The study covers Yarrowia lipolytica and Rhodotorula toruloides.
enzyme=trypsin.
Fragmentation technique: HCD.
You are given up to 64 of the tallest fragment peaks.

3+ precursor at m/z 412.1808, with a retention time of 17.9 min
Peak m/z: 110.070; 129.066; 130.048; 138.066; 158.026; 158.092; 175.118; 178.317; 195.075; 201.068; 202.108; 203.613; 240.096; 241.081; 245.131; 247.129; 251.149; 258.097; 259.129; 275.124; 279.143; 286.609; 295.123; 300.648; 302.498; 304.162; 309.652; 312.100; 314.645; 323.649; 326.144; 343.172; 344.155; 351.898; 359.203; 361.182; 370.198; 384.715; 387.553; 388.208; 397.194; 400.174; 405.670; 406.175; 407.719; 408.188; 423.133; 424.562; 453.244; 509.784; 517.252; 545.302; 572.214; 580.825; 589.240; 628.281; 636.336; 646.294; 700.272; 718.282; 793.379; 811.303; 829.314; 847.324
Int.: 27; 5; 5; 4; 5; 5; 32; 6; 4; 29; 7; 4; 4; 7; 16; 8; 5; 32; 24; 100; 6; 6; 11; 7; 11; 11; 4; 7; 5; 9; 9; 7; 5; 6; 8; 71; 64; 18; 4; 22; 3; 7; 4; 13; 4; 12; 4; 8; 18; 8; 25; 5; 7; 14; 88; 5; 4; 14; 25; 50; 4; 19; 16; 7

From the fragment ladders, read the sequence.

The precursor at m/z 412.1808, charge 3+, has a neutral mass of 1233.521 Da.

For the y series, read from the C-terminus and start from water plus a proton (19.018):
y1 175.118: +156.100 = R
y2 304.162: +129.044 = E
y3 361.182: +57.020 = G
y4 589.240: +228.058 = C(+125.05)
y5 718.282: +129.042 = E
y6 847.324: +129.042 = E
What remains between the final y ion and the whole peptide (MH+)? 387.20 = unidentified residues

b fragments, read from the N-terminus, starting with one proton (1.007):
b2 275.124: +274.117 = tentatively H + H
b3 388.208: +113.084 = L/I
b4 517.252: +129.044 = E
b5 646.294: +129.042 = E

These steps get as far as (274.117 Da)LEEC(nem)GER, leaving the gaps open. Each L may be isoleucine.

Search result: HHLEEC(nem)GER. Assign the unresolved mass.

274.117: HH, 274.118 by calculation
Peptide mass: 1233.520 Da (calculated).

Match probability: 0.99
Matched peaks:
* 110.070 = imm(H)
* 138.066 = b2^2
* 158.092 = y1-17
* 175.118 = y1
* 247.129 = a2
* 251.149 = int HL
* 259.129 = b4^2
* 275.124 = b2
* 286.609 = y4-17^2
* 295.123 = y4^2
* 304.162 = y2
* 314.645 = b5-18^2
* 323.649 = b5^2
* 343.172 = y3-18
* 344.155 = y3-17
* 361.182 = y3
* 370.198 = b3-18
* 388.208 = b3
* 406.175 = precursor-18^3
* 517.252 = b4
* 572.214 = y4-17
* 589.240 = y4
* 628.281 = b5-18
* 646.294 = b5
* 700.272 = y5-18
* 718.282 = y5
* 829.314 = y6-18
* 847.324 = y6